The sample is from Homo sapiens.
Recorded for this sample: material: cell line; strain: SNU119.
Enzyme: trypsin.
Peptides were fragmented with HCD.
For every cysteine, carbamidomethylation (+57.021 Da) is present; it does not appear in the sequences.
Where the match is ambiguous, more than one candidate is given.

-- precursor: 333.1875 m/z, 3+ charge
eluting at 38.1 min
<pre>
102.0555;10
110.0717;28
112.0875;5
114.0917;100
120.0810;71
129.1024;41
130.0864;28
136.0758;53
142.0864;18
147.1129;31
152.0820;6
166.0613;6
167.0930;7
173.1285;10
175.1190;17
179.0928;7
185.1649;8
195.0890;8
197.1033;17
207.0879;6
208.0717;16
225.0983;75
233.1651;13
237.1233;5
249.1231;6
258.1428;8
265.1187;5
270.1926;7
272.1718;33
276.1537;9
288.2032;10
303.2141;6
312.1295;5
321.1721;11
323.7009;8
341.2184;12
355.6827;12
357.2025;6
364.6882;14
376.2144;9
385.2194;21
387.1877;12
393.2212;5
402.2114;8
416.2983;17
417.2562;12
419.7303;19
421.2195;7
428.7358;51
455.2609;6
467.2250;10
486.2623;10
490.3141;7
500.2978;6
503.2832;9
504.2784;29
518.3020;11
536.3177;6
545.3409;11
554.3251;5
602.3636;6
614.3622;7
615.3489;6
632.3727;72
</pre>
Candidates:
- (ac)-VSHSELRK (prob. 0.99)
PTMs: acetylation on the N-terminus
Elemental formula: C42H72N14O14
Monoisotopic mass: 996.5352 Da
Mass error: +5.4 ppm
Intensity explained: 45%
Cleavages seen: 7 of 7
From protein: Phosphoserine phosphatase (PSPH, P78330)
Location: 2-9
Residues whose order the peaks leave open: none
Annotated peaks: {"102.0555": "imm E", "110.0717": "imm H", "112.0875": "imm R-NH3", "114.0917": "a1", "129.1024": "y1-H2O", "130.0864": "y1-NH3", "142.0864": "b1", "147.1129": "y1", "303.2141": "y2", "312.1295": "internal SHS", "376.2144": "y6-H2O^2", "385.2194": "y6^2", "416.2983": "y3", "419.7303": "y7-H2O^2", "428.7358": "y7^2", "467.2250": "internal HSEL", "545.3409": "y4", "614.3622": "y5-H2O", "615.3489": "y5-NH3", "632.3727": "y5"}